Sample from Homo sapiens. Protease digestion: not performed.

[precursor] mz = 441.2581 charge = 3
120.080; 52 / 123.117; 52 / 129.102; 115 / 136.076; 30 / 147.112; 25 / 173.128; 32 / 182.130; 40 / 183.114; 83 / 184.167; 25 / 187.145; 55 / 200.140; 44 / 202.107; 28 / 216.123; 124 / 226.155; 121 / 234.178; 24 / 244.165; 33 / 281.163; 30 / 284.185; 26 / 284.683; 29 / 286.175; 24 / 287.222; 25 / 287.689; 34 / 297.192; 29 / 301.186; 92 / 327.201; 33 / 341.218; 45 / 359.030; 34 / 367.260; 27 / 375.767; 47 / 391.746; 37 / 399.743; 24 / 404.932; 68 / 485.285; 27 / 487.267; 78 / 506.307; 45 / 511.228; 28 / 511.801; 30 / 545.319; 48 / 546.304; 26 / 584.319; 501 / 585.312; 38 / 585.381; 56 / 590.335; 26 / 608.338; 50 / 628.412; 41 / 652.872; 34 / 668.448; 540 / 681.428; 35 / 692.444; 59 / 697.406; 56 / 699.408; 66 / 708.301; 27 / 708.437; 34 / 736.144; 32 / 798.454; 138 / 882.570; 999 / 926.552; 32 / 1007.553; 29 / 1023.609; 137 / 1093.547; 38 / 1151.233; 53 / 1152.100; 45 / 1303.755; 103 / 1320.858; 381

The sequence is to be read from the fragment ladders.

For the precursor at m/z 441.2581 in charge state 3+, the neutral mass is 1320.752 Da.

Series: y; read from: C-terminus; start: water plus a proton (19.018):
y1 147.112: +128.094 = K
y2 244.165: +97.053 = P
y3 301.186: +57.021 = G
y4 487.267: +186.081 = W
y5 584.319: +97.052 = P
y6 697.406: +113.087 = L/I
y7 798.454: +101.048 = T
y8 926.552: +128.098 = K
y9 1023.609: +97.057 = P
MH+ minus the last y ion: 298.15 = an open gap

What the steps support is [298.15]PKTLPWGPK; they leave the rest open. Leu and Ile weigh the same, so both are written L.

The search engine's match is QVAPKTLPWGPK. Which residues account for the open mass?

QVA accounts for the 298.15 gap (calc. 298.164).
Peptide mass: 1320.755 Da (calculated).

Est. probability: 99%
Peak identities: 147.112 -> y1, 244.165 -> y2, 301.186 -> y3, 487.267 -> y4, 584.319 -> y5, 697.406 -> y6, 798.454 -> y7, 926.552 -> y8, 1023.609 -> y9, 129.102 -> y1-H2O, 226.155 -> y2-H2O, 281.163 -> b3-H2O, 506.307 -> b5-H2O, 608.338 -> b6-NH3, 200.140 -> a2, 297.192 -> int. APK, 327.201 -> int. PKT